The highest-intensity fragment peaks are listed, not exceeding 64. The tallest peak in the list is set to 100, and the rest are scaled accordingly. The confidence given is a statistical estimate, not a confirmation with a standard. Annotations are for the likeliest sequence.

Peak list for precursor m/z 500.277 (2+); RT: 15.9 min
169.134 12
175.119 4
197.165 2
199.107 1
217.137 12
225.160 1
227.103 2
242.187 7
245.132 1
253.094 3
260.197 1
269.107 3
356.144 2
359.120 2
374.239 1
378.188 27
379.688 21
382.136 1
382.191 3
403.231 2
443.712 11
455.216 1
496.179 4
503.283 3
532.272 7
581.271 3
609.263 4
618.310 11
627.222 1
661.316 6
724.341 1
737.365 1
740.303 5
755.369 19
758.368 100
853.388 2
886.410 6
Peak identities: 175.119: y1+ +R; 403.231: y3+ +VE; 532.272: y4+ +E; 661.316: y5+ +E; 758.368: y6+ +P; 379.688: y6++; 242.187: b2+ +IK; 225.160: b2-NH3+; 199.107: internal PE-CO; 227.103: internal PE; 356.144: internal PEE; 455.216: internal PEEV
Peptide: IKPEEVER
Confidence: 99%
Next best: -
Mods: none
Formula: C43H74N12O15
Calculated monoisotopic mass: 998.5397 Da
Cleavages seen: 5 of 7
Protein: Large ribosomal subunit protein uL13 (rplM, O67722)
Location: 6-13
Measured neutral mass: 998.539 Da
Further peaks fit a co-eluting peptide: IMHDENIK [z=2] - 245.132: b2+; 260.197: y2+; 374.239: y3+; 382.191: b3+; 503.283: y4+; 618.310: y5+; 740.303: b6+; 755.369: y6+; 853.388: b7+; 886.410: y7+

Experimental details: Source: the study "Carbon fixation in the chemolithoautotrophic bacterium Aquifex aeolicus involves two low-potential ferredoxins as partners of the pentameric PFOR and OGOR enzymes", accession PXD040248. The material is from Aquifex aeolicus. Conditions of this sample: strain: VF5; material: cells; medium: SME mineral medium with thiosulfate under H2/CO2; time: late exponential phase; extract: total protein extract (5% SDS), S-Trap digestion. Digestion protease: trypsin. MS/MS on Q Exactive, fragmentation by HCD.